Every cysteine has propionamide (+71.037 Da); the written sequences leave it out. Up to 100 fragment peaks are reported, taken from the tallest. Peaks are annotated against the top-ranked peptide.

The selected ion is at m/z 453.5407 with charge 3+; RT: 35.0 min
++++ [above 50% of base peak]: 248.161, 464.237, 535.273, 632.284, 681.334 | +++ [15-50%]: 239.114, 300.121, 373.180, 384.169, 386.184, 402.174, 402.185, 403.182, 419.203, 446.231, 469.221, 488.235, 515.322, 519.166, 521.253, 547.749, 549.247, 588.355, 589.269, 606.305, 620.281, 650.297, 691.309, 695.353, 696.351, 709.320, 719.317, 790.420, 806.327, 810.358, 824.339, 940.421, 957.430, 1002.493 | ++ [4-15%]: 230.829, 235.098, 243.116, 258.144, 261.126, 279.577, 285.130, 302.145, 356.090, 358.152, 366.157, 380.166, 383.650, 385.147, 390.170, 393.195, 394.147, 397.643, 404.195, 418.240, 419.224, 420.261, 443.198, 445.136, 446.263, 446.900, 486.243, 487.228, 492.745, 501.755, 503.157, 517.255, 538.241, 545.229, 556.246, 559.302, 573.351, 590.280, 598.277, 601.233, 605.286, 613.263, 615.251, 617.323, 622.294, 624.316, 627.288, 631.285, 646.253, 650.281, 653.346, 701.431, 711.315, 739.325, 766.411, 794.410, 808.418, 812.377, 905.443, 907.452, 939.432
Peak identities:
- 248.161: y2+ +TK
- 464.237: y4+ +TD
- 535.273: y5+ +A
- 709.320: y6+ +C
- 810.358: y7+ +T
- 957.430: y8+ +F
- 547.749: y9++ +H
- 598.277: y10++ +T
- 402.174: b3+ +YTH
- 549.247: b4+ +F
- 650.297: b5+ +T
- 824.339: b6+ +C
- 446.231: y4-H2O+
- 517.255: y5-H2O+
- 691.309: y6-H2O+
- 939.432: y8-H2O+
- 940.421: y8-NH3+
- 589.269: y10-H2O++
- 384.169: b3-H2O+
- 632.284: b5-H2O+
- 806.327: b6-H2O+
- 521.253: a4+
- 386.184: int(THF)
- 487.228: int(THFT)
First choice: YTHFTCATDTK
ID confidence: 99%
PTMs: only the fixed ones; Chemical formula: C59H87N15O20S; Theoretical neutral mass: 1357.5973 Da; Matched intensity: 42%; Backbone bonds with an ion: 8 of 10; Observed mass: 1357.600 Da; Termini: one end was not made by the enzyme; Order not shown by the fragments: T8-D9, T10-K11

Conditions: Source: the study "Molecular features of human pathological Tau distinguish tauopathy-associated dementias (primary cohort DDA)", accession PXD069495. Organism of origin: Homo sapiens. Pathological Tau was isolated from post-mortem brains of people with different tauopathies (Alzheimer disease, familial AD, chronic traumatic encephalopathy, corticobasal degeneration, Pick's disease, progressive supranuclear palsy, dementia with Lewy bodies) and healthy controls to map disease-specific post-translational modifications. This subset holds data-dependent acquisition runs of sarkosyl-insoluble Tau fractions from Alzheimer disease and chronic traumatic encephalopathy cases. Conditions of this sample: material: cerebral cortex; clinical group: chronic traumatic encephalopathy; extract: sarkosyl-insoluble fraction. The proteins were cleaved with trypsin. Instrument: timsTOF Pro.